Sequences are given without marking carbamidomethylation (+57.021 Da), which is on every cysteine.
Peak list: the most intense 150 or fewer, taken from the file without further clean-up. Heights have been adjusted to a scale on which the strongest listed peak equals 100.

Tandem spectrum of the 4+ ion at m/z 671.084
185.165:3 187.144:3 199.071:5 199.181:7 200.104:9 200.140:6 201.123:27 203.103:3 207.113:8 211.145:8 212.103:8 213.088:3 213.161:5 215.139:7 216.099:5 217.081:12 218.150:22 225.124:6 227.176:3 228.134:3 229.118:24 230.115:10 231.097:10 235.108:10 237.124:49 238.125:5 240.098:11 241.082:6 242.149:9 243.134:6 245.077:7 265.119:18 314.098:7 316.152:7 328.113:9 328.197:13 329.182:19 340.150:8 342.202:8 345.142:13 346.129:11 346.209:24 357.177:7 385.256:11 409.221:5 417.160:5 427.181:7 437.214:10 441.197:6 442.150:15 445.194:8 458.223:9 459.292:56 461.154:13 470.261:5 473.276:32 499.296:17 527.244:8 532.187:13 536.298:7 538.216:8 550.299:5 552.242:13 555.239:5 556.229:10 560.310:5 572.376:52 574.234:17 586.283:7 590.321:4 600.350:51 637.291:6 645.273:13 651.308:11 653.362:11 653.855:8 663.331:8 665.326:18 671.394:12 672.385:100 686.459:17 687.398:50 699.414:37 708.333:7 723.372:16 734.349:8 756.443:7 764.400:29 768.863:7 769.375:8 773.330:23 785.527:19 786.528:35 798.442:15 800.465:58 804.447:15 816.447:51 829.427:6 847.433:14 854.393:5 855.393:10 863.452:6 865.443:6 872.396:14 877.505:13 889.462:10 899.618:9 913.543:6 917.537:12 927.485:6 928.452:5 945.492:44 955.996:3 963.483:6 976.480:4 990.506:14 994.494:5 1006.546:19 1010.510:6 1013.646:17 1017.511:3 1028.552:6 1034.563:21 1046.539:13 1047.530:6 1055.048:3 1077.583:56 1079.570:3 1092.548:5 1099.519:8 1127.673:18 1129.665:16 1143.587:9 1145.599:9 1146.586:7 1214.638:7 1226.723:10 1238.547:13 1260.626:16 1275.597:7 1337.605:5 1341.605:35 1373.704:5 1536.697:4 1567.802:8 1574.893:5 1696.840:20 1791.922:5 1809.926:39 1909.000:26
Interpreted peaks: 200.140 = y2-H2O, 201.123 = a2, 218.150 = y2, 229.118 = b2, 316.152 = b3, 328.197 = y3-H2O, 329.182 = y3-NH3, 342.202 = int VIE, 346.209 = y3, 417.160 = int SEEA, 427.181 = b4-H2O, 437.214 = int IEGH, 445.194 = b4, 459.292 = y4, 461.154 = int DSEE, 470.261 = int QVIE, 556.229 = b5-H2O, 572.376 = y5, 574.234 = b5, 645.273 = b6, 687.398 = y6, 768.863 = b14++, 773.330 = b7, 798.442 = y7-H2O, 816.447 = y7, 854.393 = b8-H2O, 872.396 = b8, 927.485 = y8-H2O, 945.492 = y8, 1010.510 = y18-NH3++, 1046.539 = y9, 1145.599 = y10, 1260.626 = y11, 1373.704 = y12, 1567.802 = y14, 1696.840 = y15, 1791.922 = y16-H2O, 1809.926 = y16, 1909.000 = y17
Candidate sequences:
#1 IDSEEAQVIEGHLDVTEEDLLQAK, probability 0.99
Modifications: none
Elemental formula: C114H185N29O45
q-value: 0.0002
From protein: OPT oligopeptide transporter (SMACR_03063, A0A8S8ZU29)
Organism: Sordaria macrospora
Stretches of unproven order: I1-D2, G11-H12, A23-K24

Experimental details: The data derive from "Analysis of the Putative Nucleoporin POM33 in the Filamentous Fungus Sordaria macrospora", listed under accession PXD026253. The sample derives from Sordaria macrospora. Conditions of this sample: material: mycelium; medium: biomalt maize medium (BMM), liquid; time: 3 days growth; extract: anti-TagRFP-T pulldown, in-gel tryptic digest. Proteolytic enzyme: trypsin. Data acquired on Q Exactive HF. Multiply charged fragments may be listed at their singly charged m/z, since the data were charge-deconvoluted.